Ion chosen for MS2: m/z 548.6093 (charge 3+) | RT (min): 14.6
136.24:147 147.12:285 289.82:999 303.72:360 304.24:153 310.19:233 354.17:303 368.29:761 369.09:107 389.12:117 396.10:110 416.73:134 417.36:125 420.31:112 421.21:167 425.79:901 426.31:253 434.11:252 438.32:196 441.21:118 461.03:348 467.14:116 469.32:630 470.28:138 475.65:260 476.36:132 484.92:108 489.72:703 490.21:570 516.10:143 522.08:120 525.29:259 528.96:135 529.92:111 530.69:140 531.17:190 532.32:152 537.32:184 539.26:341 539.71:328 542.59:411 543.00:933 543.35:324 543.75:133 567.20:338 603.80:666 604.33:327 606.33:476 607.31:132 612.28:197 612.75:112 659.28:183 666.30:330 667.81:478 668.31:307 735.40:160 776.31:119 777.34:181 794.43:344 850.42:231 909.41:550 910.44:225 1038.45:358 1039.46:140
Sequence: LRAQHEDQVEQYK
Probability correct: 99%
Calculated monoisotopic mass: 1642.8063 Da; Precursor error: -0.2 ppm; Intensity explained: 53%; Bond coverage: 9 of 12; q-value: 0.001; From protein: Prelamin-A/C (LMNA, P02545); Taxon: Homo sapiens
Ions assigned: 147.12 = y_1; 303.72 = b_5(2+); 310.19 = y_2; 368.29 = b_6(2+); 416.73 = b_7-H2O(2+); 421.21 = y_3-NH3; 425.79 = b_7(2+); 438.32 = y_3; 469.32 = b_4; 470.28 = b_4 iso1; 489.72 = b_8(2+); 539.26 = b_9(2+); 542.59 = prec-H2O(3+); 567.20 = y_4; 603.80 = b_10(2+); 606.33 = b_5; 607.31 = b_5 iso1; 666.30 = y_5; 667.81 = b_11(2+); 735.40 = b_6; 777.34 = y_6-NH3; 794.43 = y_6; 850.42 = b_7; 909.41 = y_7; 910.44 = y_7 iso1; 1038.45 = y_8; 1039.46 = y_8 iso1

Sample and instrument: The sample analysed here came from Homo sapiens. The sample: clinical group: ovarian surgery patients. Digestion protease: trypsin. Data were collected with HCD fragmentation on Orbitrap Eclipse. Fragments were measured at unit resolution, so match them within 0.5 m/z.